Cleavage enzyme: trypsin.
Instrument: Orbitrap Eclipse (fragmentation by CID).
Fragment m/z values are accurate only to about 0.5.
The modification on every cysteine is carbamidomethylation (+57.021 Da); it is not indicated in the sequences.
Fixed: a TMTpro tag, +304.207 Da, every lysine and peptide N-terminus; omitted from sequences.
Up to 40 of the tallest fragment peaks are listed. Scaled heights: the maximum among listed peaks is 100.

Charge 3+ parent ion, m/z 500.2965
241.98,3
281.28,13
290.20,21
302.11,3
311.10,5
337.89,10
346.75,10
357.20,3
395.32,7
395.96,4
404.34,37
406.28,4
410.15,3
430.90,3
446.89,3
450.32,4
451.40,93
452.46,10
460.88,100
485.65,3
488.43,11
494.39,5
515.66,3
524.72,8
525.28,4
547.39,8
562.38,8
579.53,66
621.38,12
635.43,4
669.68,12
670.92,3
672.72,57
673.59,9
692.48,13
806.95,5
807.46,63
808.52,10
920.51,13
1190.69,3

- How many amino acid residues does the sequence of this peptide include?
  Residues: 8.

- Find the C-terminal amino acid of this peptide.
  The residue is lysine (K).

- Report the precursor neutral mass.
  1497.868 Da, obtained as 3 × (m/z − 1.00728).

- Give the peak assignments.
  b(6)²⁺ 460.88, y(1) 451.40, y(2) 579.53, y(4) or b(5) 807.46, y(4)²⁺ or b(5)²⁺ 404.34, y(2)²⁺ 290.20, b(6) 920.51, y(3) or b(4) 692.48, b(3) 621.38, b(4)²⁺ or y(3)²⁺ 346.75, b(4)-H2O²⁺ 337.89, y(1) iso1 452.46, y(2)-NH3 562.38, b(7)²⁺ 524.72, p-H2O³⁺ 494.39, y(5)-H2O²⁺ 430.90

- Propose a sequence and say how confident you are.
  NTTADLQK 0.98

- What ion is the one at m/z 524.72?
  The m/z 524.72 peak is b(7)²⁺, meaning the first 7 residues (NTTADLQ), charge 2+.

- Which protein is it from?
  Hepatoma-derived growth factor-related protein 3 (Hdgfl3, Q9JMG7), residues 190 to 197.

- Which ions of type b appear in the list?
  b3, b6 and b7.